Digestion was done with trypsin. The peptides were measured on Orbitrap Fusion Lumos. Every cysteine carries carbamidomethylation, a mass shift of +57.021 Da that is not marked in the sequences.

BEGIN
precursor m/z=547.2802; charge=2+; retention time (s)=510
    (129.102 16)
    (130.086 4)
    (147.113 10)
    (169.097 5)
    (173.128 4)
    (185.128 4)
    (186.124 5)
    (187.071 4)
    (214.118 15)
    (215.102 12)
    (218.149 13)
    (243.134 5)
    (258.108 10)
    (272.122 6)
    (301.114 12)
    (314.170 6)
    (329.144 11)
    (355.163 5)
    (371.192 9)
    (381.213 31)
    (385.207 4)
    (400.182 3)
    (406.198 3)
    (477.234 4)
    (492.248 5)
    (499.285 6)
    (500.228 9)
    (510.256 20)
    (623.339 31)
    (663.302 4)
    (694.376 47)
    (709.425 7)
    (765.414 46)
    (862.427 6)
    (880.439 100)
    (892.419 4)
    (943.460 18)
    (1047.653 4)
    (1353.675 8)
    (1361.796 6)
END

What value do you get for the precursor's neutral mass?
First m/z − 1.00728, then × 2: 1092.546 Da.

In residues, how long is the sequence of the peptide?
The peptide is 11 residues long.

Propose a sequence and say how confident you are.
GGVDAALEYAK
Certainty: 99%
Close rivals: -

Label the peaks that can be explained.
880.439 y8, 694.376 y6, 765.414 y7, 623.339 y5, 381.213 y3, 510.256 y4, 129.102 y1-H2O, 214.118 b3, 218.149 y2, 215.102 internal-VD, 329.144 b4, 258.108 internal-DAA, 147.113 y1, 371.192 internal-DAAL, 862.427 y8-H2O, 314.170 internal-ALE, 272.122 internal-GVD, 492.248 y4-H2O, 243.134 internal-LE, 186.124 a3, 187.071 internal-DA, 130.086 y1-NH3, 185.128 internal-AL, 385.207 internal-AALE, 477.234 internal-ALEY, 400.182 b5, 406.198 internal-LEY

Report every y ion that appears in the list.
y1, y2, y3, y4, y5, y6, y7 and y8.

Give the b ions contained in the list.
b3, b4 and b5.

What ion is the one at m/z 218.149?
What appears at m/z 218.149 is y2, namely the last 2 residues (AK), charge 1+.